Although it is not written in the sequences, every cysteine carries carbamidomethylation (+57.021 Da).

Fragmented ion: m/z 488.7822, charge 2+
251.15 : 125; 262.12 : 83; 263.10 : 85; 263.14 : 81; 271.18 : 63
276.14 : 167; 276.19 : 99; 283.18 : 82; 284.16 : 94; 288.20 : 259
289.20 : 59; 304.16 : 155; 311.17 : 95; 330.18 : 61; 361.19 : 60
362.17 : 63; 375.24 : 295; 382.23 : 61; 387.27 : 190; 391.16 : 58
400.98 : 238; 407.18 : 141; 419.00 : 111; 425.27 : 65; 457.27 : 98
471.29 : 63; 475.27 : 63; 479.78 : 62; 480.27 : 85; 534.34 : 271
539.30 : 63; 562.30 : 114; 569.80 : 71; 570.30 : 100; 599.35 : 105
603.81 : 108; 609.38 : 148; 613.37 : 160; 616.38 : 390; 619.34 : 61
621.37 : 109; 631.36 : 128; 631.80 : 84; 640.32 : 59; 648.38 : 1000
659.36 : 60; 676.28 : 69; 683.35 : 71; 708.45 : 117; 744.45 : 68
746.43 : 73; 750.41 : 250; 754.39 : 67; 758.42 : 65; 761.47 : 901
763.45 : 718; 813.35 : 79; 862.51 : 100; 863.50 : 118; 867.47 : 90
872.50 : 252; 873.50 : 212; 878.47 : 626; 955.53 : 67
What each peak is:
m/z 288.20: y2 +LR
m/z 387.27: y3 +V
m/z 534.34: y4 +F
m/z 648.38: y5 +N
m/z 761.47: y6 +L
m/z 862.51: y7 +T
m/z 271.18: y2-NH3
m/z 631.36: y5-NH3
m/z 744.45: y6-NH3
m/z 311.17: b3-H2O
m/z 479.78: p-H2O++
m/z 480.27: p-NH3++
m/z 361.19: NFV internal
Plausible peptides:
* NTLNFVLR - very strong, 99%
Modified residues: none | Monoisotopic mass: 975.5502 Da | Backbone bonds with an ion: 6 of 7 | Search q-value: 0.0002 | Source protein: Methyltransferase type 12 domain-containing protein (MXAN_2245, Q1DA57) | Stretches of unproven order: L7-R8

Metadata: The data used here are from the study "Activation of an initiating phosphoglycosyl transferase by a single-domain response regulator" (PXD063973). This sample is of Myxococcus xanthus DK 1622 origin. Sample details: strain: DK1622 background; material: cells. Enzyme: trypsin. The mass spectrometer used was Orbitrap Exploris 480, with HCD as the fragmentation method.